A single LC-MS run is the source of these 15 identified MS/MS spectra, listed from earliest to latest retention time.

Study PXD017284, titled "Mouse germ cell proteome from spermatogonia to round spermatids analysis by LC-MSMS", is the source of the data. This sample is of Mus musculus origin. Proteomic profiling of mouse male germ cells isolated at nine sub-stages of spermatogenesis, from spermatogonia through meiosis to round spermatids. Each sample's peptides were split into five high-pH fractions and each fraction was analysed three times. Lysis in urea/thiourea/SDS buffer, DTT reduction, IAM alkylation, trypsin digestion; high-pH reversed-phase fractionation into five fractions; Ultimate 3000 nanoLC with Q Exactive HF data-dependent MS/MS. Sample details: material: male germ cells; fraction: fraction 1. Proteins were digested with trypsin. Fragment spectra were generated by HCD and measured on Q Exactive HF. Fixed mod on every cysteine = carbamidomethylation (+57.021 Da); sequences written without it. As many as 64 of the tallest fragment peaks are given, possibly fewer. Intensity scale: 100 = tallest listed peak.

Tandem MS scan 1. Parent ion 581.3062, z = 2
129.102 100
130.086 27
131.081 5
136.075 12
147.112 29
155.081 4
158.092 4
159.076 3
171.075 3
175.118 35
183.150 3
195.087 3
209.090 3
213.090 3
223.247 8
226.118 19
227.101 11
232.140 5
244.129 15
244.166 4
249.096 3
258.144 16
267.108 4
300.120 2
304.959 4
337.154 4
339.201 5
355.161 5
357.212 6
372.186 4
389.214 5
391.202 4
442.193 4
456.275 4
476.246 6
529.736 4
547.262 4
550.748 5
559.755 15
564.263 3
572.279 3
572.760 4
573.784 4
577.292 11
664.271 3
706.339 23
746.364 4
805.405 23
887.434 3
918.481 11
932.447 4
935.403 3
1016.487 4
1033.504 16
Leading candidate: KDIVETSNQK
Match probability: 99%
Matched peaks:
147.112 → y1
389.214 → y3
476.246 → y4
577.292 → y5
706.339 → y6
805.405 → y7
918.481 → y8
1033.504 → y9
244.129 → b2
357.212 → b3
456.275 → b4
887.434 → b8
129.102 → y1-H2O
130.086 → y1-NH3
258.144 → y2-NH3
372.186 → y3-NH3
1016.487 → y9-NH3
226.118 → b2-H2O
227.101 → b2-NH3
339.201 → b3-H2O

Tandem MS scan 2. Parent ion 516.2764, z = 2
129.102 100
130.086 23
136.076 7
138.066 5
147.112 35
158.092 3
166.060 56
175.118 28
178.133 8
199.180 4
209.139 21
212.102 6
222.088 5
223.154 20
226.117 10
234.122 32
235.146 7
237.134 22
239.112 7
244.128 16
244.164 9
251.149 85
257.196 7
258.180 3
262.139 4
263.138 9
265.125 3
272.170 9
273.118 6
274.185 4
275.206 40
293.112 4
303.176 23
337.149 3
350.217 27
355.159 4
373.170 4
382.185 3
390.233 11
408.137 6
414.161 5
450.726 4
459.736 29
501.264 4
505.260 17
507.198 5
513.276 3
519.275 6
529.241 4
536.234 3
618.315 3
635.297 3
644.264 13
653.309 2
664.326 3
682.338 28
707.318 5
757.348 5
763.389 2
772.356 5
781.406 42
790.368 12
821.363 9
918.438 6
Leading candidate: IHVYEDKK
Match probability: 99%
Matched peaks:
147.112 → y1
275.206 → y2
390.233 → y3
519.275 → y4
682.338 → y5
781.406 → y6
459.736 → y7²⁺
251.149 → b2
350.217 → b3
513.276 → b4
757.348 → b6
129.102 → y1-H2O
130.086 → y1-NH3
257.196 → y2-H2O
258.180 → y2-NH3
501.264 → y4-H2O
664.326 → y5-H2O
763.389 → y6-H2O
450.726 → y7-H2O²⁺
223.154 → a2
209.139 → internal-HV-CO
237.134 → internal-HV
244.128 → internal-DK
263.138 → internal-VY
293.112 → internal-YE
355.159 → internal-EDK-H2O
373.170 → internal-EDK
408.137 → internal-YED
529.241 → internal-HVYE
536.234 → internal-YEDK
136.076 → immonium Y

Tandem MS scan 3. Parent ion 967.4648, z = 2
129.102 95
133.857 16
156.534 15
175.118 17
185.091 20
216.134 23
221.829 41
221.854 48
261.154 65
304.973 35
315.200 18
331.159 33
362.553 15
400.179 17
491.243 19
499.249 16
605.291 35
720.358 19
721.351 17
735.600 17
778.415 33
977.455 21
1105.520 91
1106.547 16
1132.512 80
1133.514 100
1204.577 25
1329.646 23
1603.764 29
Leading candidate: SKDPSSQVGACIVNTENK
Match probability: 90%
Matched peaks:
261.154 → y2
491.243 → y4
605.291 → y5
977.455 → y8
1105.520 → y10
1204.577 → y11
1603.764 → y15
216.134 → b2
331.159 → b3
1329.646 → b13
129.102 → y1-H2O
400.179 → internal-PSSQ
499.249 → internal-PSSQV

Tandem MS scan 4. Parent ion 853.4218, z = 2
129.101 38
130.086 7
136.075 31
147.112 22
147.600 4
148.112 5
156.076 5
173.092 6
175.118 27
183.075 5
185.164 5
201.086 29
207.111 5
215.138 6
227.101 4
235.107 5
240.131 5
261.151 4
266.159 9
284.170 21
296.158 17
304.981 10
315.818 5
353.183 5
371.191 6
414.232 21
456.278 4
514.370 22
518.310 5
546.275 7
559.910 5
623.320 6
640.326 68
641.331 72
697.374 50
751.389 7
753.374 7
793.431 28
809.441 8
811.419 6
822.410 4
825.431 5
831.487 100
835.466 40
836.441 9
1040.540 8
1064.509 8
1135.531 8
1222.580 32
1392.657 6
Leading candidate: EALGLSAELNHTADHK
Match probability: 90%
Matched peaks:
147.112 → y1
284.170 → y2
1064.509 → y9
1222.580 → y11
201.086 → b2
371.191 → b4
129.101 → y1-H2O
130.086 → y1-NH3
266.159 → y2-H2O
183.075 → b2-H2O
296.158 → b3-H2O
353.183 → b4-H2O
753.374 → b8-H2O
173.092 → a2

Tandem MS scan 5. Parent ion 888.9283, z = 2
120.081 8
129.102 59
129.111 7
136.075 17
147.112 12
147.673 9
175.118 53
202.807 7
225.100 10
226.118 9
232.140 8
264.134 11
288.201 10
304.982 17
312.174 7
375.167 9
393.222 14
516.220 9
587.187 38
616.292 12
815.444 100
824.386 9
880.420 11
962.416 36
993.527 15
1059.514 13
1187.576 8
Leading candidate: KMDTNKEDPELMLGR
Match probability: 90%
Matched peaks:
175.118 → y1
232.140 → y2
815.444 → y7
1059.514 → y9
375.167 → b3
962.416 → b8
880.420 → parent-NH3²⁺
129.111 → immonium R

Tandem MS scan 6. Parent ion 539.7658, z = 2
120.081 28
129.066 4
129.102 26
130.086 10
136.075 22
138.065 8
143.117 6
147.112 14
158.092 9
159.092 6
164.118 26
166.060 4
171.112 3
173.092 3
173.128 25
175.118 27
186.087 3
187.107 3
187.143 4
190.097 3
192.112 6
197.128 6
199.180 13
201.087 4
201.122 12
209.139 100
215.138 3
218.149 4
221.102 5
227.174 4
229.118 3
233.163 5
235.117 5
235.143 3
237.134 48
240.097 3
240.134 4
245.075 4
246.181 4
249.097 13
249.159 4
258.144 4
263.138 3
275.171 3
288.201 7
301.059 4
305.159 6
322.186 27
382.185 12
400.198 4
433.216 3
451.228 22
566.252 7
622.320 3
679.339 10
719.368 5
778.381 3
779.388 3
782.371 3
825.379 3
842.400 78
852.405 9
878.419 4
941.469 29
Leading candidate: HVYLDEFR
Match probability: 99%
Matched peaks:
175.118 → y1
322.186 → y2
451.228 → y3
566.252 → y4
679.339 → y5
842.400 → y6
941.469 → y7
237.134 → b2
400.198 → b3
158.092 → y1-NH3
305.159 → y2-NH3
433.216 → y3-H2O
825.379 → y6-NH3
382.185 → b3-H2O
209.139 → a2
201.122 → internal-LD-CO
229.118 → internal-LD
235.143 → internal-VY-CO
245.075 → internal-DE
263.138 → internal-VY
120.081 → immonium F
136.075 → immonium Y

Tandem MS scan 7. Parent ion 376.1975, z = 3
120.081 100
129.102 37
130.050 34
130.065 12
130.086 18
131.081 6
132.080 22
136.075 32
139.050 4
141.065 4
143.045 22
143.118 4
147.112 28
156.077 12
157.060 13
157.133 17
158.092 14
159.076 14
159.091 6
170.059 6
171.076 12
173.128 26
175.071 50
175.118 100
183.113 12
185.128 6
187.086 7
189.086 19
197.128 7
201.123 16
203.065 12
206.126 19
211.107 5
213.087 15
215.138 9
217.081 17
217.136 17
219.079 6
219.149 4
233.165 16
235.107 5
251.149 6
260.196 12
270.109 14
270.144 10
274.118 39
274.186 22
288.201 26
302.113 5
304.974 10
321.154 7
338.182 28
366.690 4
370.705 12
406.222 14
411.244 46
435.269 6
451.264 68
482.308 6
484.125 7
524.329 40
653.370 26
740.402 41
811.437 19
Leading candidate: DSLASELHVR
Match probability: 99%
Matched peaks:
175.118 → y1
274.186 → y2
411.244 → y3
206.126 → y3²⁺
524.329 → y4
653.370 → y5
740.402 → y6
370.705 → y6²⁺
811.437 → y7
406.222 → y7²⁺
203.065 → b2
158.092 → y1-NH3
175.071 → a2

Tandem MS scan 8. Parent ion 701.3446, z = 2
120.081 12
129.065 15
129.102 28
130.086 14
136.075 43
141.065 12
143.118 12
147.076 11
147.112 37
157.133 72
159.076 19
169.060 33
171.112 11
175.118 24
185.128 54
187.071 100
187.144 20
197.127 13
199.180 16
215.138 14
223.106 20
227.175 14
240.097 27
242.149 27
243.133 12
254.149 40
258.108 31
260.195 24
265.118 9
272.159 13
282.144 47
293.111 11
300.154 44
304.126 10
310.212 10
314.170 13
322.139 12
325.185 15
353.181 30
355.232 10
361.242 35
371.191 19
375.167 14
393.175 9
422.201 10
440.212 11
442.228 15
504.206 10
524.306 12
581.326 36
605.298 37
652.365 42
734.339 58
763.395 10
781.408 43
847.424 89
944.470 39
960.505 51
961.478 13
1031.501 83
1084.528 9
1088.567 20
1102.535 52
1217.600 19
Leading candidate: EGLASYEAGYTLK
Match probability: 99%
Matched peaks:
147.112 → y1
260.195 → y2
361.242 → y3
524.306 → y4
581.326 → y5
652.365 → y6
781.408 → y7
944.470 → y8
1031.501 → y9
1102.535 → y10
187.071 → b2
300.154 → b3
371.191 → b4
129.102 → y1-H2O
130.086 → y1-NH3
763.395 → y7-H2O
1084.528 → y10-H2O
169.060 → b2-H2O
282.144 → b3-H2O
353.181 → b4-H2O
440.212 → b5-H2O
159.076 → a2
272.159 → a3
129.065 → internal-AG
143.118 → internal-GL-CO
171.112 → internal-GL
187.144 → internal-TL-CO
197.127 → internal-TL-H2O
215.138 → internal-TL
240.097 → internal-EAG-H2O
242.149 → internal-GLA
258.108 → internal-EAG
265.118 → internal-YT
293.111 → internal-YE
304.126 → internal-ASY-H2O
322.139 → internal-ASY
393.175 → internal-AGYT
136.075 → immonium Y
Probably co-isolated: ALEQLLENNTTR (2+, m/z 701.37): y1 175.118, b2 185.128, b3 314.170, b4 442.228, y5 605.298, y6 734.339, y7 847.424, y8 960.505, y9 1088.567, y10 1217.600

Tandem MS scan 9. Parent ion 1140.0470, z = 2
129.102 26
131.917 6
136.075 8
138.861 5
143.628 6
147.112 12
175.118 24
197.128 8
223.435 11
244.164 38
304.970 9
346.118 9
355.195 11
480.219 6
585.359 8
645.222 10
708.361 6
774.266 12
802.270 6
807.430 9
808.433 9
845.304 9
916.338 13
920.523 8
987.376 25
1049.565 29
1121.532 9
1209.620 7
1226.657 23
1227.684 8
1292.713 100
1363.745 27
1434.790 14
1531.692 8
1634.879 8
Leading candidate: DPSCGQEAAAPSGPQLQVLEPK
Match probability: 90%
Matched peaks:
147.112 → y1
244.164 → y2
585.359 → y5
1292.713 → y12
1363.745 → y13
1434.790 → y14
1634.879 → y16
645.222 → b6
774.266 → b7
845.304 → b8
916.338 → b9
987.376 → b10
129.102 → y1-H2O
355.195 → y3-H2O
346.118 → internal-CGQ

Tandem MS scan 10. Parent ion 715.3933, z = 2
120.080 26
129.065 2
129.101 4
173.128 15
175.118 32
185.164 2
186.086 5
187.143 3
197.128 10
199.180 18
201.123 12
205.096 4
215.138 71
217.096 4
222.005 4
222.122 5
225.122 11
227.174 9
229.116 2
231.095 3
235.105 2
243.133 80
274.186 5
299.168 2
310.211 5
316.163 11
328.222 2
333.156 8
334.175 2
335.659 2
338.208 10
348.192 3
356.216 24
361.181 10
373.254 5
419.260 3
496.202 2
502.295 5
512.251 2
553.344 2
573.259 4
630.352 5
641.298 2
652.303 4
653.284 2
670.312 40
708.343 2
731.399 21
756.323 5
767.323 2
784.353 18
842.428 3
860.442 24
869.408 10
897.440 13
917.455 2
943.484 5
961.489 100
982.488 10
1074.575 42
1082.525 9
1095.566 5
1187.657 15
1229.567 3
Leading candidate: ELLITETQEVVR
Match probability: 99%
Matched peaks:
175.118 → y1
274.186 → y2
373.254 → y3
502.295 → y4
630.352 → y5
731.399 → y6
860.442 → y7
961.489 → y8
1074.575 → y9
1187.657 → y10
243.133 → b2
356.216 → b3
842.428 → y7-H2O
943.484 → y8-H2O
225.122 → b2-H2O
338.208 → b3-H2O
215.138 → a2
328.222 → a3
199.180 → internal-LL-CO
227.174 → internal-LL
229.116 → internal-EV
231.095 → internal-TE
Probably co-isolated: SLFGQLNPPDADR (2+, m/z 715.35): b2 201.123, b3 348.192, y3 361.181, y5 573.259, y6 670.312, y7 784.353, y8 897.440

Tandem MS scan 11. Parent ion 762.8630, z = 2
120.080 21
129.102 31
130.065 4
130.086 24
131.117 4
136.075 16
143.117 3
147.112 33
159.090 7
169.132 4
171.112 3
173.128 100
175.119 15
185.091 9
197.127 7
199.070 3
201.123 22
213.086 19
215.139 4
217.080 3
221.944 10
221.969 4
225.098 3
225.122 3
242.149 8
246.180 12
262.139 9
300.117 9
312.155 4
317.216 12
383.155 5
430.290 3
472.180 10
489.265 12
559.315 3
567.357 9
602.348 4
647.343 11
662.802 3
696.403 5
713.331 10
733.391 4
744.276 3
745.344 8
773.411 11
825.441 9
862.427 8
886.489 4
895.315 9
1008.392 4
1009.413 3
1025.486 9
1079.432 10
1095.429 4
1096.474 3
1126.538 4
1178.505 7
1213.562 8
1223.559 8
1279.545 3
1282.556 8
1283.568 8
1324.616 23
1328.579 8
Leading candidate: VPDSTYEMIGGLDK
Match probability: 99%
Matched peaks:
147.112 → y1
262.139 → y2
489.265 → y5
602.348 → y6
733.391 → y7
862.427 → y8
1025.486 → y9
1126.538 → y10
1213.562 → y11
1328.579 → y12
713.331 → y13²⁺
197.127 → b2
312.155 → b3
129.102 → y1-H2O
130.086 → y1-NH3
169.132 → a2
300.117 → internal-PDS
136.075 → immonium Y

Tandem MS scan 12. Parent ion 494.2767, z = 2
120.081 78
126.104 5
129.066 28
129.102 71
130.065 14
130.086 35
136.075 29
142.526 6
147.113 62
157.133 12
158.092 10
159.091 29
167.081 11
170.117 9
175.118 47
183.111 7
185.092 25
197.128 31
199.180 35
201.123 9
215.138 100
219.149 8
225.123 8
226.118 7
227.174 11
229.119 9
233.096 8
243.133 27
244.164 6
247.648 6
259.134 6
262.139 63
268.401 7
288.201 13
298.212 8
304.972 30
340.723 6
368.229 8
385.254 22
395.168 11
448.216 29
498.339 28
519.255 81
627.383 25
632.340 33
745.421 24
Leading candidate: EILIAWDK
Match probability: 99%
Matched peaks:
147.113 → y1
262.139 → y2
448.216 → y3
519.255 → y4
632.340 → y5
745.421 → y6
243.133 → b2
129.102 → y1-H2O
130.086 → y1-NH3
225.123 → b2-H2O
215.138 → a2
199.180 → internal-IL-CO
227.174 → internal-IL
298.212 → internal-LIA
159.091 → immonium W

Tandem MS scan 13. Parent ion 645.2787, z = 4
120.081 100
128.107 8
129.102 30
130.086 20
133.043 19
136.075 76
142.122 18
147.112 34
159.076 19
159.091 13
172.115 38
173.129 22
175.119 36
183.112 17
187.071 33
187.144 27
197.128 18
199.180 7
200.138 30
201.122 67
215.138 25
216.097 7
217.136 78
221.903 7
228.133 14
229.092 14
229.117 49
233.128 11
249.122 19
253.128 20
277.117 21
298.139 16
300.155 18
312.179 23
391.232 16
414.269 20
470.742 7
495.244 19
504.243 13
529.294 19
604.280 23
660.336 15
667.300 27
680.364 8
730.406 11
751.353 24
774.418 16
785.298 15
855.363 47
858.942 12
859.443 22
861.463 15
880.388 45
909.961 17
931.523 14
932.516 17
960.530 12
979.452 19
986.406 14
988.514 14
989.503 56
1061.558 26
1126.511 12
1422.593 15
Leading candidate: VTYMVHDFEEGGGVAMGMYNQDK
Match probability: 90%
Matched peaks:
147.112 → y1
504.243 → y4
667.300 → y5
855.363 → y7
986.406 → y8
201.122 → b2
1422.593 → b13
129.102 → y1-H2O
130.086 → y1-NH3
183.112 → b2-H2O
173.129 → a2
228.133 → internal-GVA
120.081 → immonium F
136.075 → immonium Y

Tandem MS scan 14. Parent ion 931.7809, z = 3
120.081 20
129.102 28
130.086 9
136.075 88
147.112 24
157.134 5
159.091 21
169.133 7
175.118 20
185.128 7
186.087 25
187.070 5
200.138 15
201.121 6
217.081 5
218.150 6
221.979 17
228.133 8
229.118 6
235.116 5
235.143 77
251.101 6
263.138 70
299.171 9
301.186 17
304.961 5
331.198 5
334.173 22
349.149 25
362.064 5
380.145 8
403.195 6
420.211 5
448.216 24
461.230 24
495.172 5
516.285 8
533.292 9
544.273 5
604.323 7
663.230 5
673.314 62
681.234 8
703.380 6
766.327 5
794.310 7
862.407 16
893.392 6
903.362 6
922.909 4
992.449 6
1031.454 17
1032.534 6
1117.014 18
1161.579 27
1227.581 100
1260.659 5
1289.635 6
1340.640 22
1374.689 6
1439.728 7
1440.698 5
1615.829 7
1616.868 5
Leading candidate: VYANIGEDTYDIVIPVKDDPDGGEAK
Match probability: 99%
Matched peaks:
147.112 → y1
218.150 → y2
461.230 → y5
673.314 → y7
903.362 → y9
1031.454 → y10
1227.581 → y12
1340.640 → y13
1439.728 → y14
1117.014 → y21²⁺
263.138 → b2
334.173 → b3
448.216 → b4
129.102 → y1-H2O
130.086 → y1-NH3
200.138 → y2-H2O
201.121 → y2-NH3
544.273 → b5-NH3
235.143 → a2
186.087 → internal-AN
187.070 → internal-GE
217.081 → internal-DT
228.133 → internal-NI
229.118 → internal-DI
299.171 → internal-ANI
349.149 → internal-YAN
380.145 → internal-DTY
495.172 → internal-DTYD
136.075 → immonium Y

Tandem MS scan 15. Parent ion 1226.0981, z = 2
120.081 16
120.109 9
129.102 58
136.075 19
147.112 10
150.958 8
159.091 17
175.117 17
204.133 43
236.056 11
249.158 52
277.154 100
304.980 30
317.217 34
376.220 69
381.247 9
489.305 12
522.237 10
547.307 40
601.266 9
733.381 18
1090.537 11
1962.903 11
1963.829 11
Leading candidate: YLVIKDNEDDNQTGLWTELGK
Match probability: 90%
Matched peaks:
147.112 → y1
204.133 → y2
317.217 → y3
547.307 → y5
733.381 → y6
1962.903 → y17
277.154 → b2
376.220 → b3
489.305 → b4
1090.537 → b9
129.102 → y1-H2O
249.158 → a2
136.075 → immonium Y
159.091 → immonium W